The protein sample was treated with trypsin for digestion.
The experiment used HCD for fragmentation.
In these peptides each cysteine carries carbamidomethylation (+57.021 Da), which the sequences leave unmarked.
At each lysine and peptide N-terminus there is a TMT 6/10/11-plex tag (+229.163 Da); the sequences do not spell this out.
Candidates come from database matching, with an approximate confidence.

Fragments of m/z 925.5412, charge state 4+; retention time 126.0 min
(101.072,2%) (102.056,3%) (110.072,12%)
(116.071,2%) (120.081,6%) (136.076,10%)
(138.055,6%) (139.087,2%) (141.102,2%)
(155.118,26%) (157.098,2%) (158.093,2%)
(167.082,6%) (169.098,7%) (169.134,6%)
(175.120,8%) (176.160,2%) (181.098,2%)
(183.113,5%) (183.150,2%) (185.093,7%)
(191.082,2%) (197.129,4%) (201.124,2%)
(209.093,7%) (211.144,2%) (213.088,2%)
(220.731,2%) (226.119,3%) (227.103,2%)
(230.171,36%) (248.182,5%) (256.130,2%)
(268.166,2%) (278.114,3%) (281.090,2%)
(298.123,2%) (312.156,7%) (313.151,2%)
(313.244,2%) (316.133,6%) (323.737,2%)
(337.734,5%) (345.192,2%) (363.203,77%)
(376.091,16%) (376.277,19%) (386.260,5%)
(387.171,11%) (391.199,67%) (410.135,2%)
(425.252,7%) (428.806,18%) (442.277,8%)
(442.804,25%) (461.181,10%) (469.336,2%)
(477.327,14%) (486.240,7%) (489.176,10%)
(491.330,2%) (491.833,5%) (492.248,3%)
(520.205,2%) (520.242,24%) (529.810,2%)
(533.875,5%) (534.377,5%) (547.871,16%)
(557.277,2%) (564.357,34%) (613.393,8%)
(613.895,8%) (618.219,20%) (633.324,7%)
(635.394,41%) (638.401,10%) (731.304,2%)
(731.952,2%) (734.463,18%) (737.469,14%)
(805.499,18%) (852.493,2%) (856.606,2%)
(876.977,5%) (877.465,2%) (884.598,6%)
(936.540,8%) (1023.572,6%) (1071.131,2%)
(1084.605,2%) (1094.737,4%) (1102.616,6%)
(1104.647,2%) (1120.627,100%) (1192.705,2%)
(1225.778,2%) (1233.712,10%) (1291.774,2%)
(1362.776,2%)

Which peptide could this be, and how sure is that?
SKPIPIMPAS(ph)PQKGHAVNLLDVPVPVAR
P(correct): 0.99

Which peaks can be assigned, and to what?
Imm-Q at 101.072; Imm-H at 110.072; y1-NH3 at 158.093; y1 at 175.120; intact tag at 230.171; b2++ at 337.734; b3++ at 386.260; y4-NH3 at 425.252; y4 at 442.277; b4++ at 442.804; b5++ at 491.330; b6++ at 547.871; b7++ at 613.393; b7++ M+1 at 613.895; y6 at 638.401; b10-H3PO4++ at 731.952; y7 at 737.469; y8 at 852.493; a4 at 856.606; b4 at 884.598; b6 at 1094.737; y19-H3PO4++ at 1104.647; y11 at 1192.705; b7 at 1225.778; prec+++ at 1233.712; y12 at 1291.774

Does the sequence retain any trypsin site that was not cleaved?
1, C-terminal to K13.